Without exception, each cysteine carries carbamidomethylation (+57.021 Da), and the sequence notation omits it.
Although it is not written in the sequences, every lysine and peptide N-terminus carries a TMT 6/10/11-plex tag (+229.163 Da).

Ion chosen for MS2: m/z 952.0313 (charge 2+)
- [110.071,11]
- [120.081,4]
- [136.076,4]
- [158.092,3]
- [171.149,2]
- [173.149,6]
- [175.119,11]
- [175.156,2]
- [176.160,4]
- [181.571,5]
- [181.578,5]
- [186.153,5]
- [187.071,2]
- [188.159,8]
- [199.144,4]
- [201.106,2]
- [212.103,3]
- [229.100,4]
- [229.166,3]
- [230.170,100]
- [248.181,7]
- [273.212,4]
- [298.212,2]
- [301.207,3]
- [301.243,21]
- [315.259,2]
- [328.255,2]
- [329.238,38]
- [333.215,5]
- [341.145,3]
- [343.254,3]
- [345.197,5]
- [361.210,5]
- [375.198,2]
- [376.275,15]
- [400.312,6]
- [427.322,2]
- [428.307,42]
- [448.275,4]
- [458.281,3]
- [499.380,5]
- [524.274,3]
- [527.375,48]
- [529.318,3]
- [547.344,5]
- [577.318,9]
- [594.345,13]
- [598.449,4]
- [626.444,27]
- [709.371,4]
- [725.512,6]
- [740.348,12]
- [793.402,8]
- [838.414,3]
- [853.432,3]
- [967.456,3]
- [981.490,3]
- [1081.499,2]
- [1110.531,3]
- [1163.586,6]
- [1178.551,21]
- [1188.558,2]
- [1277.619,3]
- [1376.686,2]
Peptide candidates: {"VVVVVPNEEDW[Dioxidation]K": 0.90}
PTMs: dioxidation on W11 | Chemical formula: C81[13C]8H141N17[15N]2O26 | Monoisotopic mass: 1902.0504 Da | Mass error: -1.2 ppm | Intensity explained: 69% | Neutral mass: 1902.048 Da
Fragment annotation:
y1+	376.275
y2+	594.345
y3+	709.371
y4+	838.414
y5+	967.456
y6+	1081.499
y7+	1178.551
y8+	1277.619
y9+	1376.686
b1+	329.238
b2+	428.307
b3+	527.375
b4+	626.444
b5+	725.512
y2-NH3+	577.318
a1+	301.243
a2+	400.312
a3+	499.380
a4+	598.449
int VV-CO	171.149
int VV	199.144
int PN	212.103
int VVV	298.212
int PNE	341.145
cleaved tag	230.170

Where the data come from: Taxonomy: Mus musculus. Sample details: strain: C57BL/6J background; material: hippocampus; time: postnatal day 20; extract: total proteome (phospho-enrichment flow-through), high-pH reversed-phase fraction; tmt mix: 5 control and 5 Ndr1/2 double knockout hippocampi; fraction: high-pH fraction 4. Digestion protease: trypsin. The peptide ions were fragmented by HCD; the mass spectrometer was Orbitrap Eclipse.